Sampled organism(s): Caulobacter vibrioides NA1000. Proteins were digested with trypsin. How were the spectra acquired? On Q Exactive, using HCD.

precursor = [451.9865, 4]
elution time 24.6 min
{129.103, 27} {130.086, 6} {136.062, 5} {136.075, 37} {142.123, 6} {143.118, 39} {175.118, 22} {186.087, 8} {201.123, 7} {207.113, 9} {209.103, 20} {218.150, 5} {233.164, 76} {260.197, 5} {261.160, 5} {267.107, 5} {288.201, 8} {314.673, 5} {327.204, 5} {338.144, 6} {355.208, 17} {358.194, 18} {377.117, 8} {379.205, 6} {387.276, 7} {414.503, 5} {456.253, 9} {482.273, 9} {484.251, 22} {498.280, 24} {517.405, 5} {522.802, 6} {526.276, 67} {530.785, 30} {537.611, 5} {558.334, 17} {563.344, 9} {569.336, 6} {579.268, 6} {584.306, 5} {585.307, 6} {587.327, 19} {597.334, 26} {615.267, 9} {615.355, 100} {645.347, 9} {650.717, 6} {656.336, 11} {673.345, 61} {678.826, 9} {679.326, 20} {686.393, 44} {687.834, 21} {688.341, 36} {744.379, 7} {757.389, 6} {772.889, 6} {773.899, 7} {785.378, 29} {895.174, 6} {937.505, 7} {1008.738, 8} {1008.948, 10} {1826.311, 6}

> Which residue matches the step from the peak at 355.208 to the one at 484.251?
Delta = 129.043; match: glutamate (E) (residue mass 129.043).

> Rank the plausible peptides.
{"FIGIEREAEYLEHAK": "99%"}

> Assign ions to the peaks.
129.103 y1-18, 130.086 y1-17, 136.075 imm Y, 201.123 y2-17, 218.150 y2, 233.164 a2, 261.160 b2, 338.144 int(EHA), 355.208 y3, 456.253 int(GIER), 484.251 y4, 597.334 y5, 678.826 y11-18(2+), 679.326 y11-17(2+), 687.834 y11(2+), 688.341 y11(2+) iso1, 744.379 y12(2+), 772.889 y13(2+), 785.378 b13-18(2+)

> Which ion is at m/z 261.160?
Peak at m/z 261.160, assigned b2: the first 2 residues (FI), charge 1+.

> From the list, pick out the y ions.
y2, y3, y4, y5, y11, y12 and y13.